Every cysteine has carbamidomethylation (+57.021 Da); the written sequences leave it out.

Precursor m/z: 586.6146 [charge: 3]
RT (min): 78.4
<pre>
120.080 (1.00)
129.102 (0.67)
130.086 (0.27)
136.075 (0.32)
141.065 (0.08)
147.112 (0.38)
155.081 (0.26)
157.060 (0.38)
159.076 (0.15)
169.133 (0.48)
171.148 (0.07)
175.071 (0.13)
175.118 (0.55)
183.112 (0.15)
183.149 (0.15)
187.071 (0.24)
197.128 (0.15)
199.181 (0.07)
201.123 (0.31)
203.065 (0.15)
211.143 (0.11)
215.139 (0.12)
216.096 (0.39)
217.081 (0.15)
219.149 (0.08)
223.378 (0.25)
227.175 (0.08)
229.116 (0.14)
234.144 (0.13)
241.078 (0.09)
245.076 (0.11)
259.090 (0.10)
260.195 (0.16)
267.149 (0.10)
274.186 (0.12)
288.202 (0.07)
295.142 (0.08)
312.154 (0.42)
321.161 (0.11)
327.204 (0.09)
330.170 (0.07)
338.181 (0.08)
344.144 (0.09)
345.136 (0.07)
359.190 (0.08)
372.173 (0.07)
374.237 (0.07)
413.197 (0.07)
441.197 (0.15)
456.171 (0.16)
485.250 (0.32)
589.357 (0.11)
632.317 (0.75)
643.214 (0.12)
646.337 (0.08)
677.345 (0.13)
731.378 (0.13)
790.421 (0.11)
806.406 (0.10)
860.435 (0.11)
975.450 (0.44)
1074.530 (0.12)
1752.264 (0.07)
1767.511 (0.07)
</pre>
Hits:
#1 EESQIPVDEVFFYR | 0.99
Modifications: none
Chemical formula: C81H116N18O26
Calculated monoisotopic mass: 1756.8308 Da
Bond coverage: 9 of 13
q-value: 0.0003
Protein: CCAAT/enhancer-binding protein zeta (Cebpz, P53569)
Protein's organism: Mus musculus
Residues the ladder does not order: S3-P6
Identified fragments: [(175.118, "y1"), (338.181, "y2"), (485.250, "y3"), (632.317, "y4"), (731.378, "y5"), (860.435, "y6"), (975.450, "y7"), (1074.530, "y8"), (259.090, "b2"), (321.161, "y2-NH3"), (241.078, "b2-H2O"), (456.171, "b4-H2O"), (312.154, "internal PVD"), (344.144, "internal VDE"), (441.197, "internal PVDE"), (120.080, "immonium F"), (136.075, "immonium Y")]

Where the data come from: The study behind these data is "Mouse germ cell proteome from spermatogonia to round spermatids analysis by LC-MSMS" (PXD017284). This one is from Mus musculus. The sample: material: male germ cells; fraction: fraction 1. Proteins were digested with trypsin. Spectra from Q Exactive HF, fragmentation method HCD.